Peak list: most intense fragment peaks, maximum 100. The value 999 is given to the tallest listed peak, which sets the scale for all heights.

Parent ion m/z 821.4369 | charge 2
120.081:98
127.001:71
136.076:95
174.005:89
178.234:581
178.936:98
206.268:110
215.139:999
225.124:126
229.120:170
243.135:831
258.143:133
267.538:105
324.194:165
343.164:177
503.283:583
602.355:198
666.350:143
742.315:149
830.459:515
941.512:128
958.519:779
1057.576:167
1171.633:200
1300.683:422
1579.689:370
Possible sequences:
* EIVENVQEVVNIEK: 99%
PTMs: none | Monoisotopic mass: 1640.8621 Da | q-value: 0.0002 | Protein's organism: Trichoplusia ni
Peaks accounted for:
* 215.14 = a2
* 225.12 = b2-18
* 229.12 = int. VE
* 243.14 = b2
* 258.14 = y2-18
* 324.19 = b3-18
* 343.16 = int. VEN
* 503.28 = y4
* 602.36 = y5
* 666.35 = b6-18
* 830.46 = y7
* 941.51 = y8-17
* 958.52 = y8
* 1057.58 = y9
* 1171.63 = y10
* 1300.68 = y11

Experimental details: The study covers Spodoptera frugiperda and Trichoplusia ni. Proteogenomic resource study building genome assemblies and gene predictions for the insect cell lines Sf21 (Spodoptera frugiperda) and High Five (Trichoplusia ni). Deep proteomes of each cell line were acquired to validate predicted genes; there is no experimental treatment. Sample details: strain: High Five; material: cells; extract: tryptic peptides, high pH reversed-phase prefractionated; method: MaxQuant Andromeda peak list, HCD FTMS. Peptides were generated by digestion with trypsin. The software merged each recognised isotope cluster into one peak at charge 1.